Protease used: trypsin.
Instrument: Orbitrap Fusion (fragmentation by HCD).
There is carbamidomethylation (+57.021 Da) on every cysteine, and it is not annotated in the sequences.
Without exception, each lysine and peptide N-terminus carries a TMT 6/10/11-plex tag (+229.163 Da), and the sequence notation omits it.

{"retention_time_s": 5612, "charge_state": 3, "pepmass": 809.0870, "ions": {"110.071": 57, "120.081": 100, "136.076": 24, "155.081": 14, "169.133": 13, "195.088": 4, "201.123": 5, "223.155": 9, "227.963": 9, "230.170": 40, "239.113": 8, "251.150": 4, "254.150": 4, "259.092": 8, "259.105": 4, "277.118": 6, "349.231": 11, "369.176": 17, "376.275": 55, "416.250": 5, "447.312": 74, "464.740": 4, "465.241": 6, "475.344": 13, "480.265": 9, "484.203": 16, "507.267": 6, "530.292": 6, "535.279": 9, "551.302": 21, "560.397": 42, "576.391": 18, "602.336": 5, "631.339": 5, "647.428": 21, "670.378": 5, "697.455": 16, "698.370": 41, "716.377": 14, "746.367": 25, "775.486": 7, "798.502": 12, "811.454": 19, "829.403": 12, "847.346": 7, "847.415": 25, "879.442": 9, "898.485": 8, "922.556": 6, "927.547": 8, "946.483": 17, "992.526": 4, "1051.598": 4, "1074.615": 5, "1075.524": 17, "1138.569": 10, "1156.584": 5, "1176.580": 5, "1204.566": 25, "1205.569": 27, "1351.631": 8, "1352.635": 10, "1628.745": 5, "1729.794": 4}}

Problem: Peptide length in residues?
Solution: Residues: 16.

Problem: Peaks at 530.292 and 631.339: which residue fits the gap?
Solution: Gap 101.047: threonine (T), residue mass 101.048.

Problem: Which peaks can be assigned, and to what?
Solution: {"376.275": "y1 +K", "447.312": "y2 +A", "560.397": "y3 +L", "697.455": "y4 +H", "349.231": "y4 2+", "798.502": "y5 +T", "927.547": "y6 +E", "1074.615": "y7 +F", "416.250": "b1 +W", "530.292": "b2 +N", "631.339": "b3 +T", "746.367": "b4 +D", "847.415": "b5 +T", "946.483": "b6 +V", "1075.524": "b7 +E", "1204.566": "b8 +E", "1351.631": "b9 +F", "602.336": "y8-H2O 2+", "829.403": "b5-H2O", "1176.580": "a8", "201.123": "internal-TV", "223.155": "internal-HL-CO", "239.113": "internal-TH", "251.150": "internal-HL", "259.092": "internal-EE", "277.118": "internal-EF", "110.071": "imm H", "120.081": "imm F", "230.170": "intact tag", "1205.569": "b8 M+1", "1352.635": "b9 M+1"}

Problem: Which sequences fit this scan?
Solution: WNTDTVEEFFETHLAK
Chance of being right: 0.99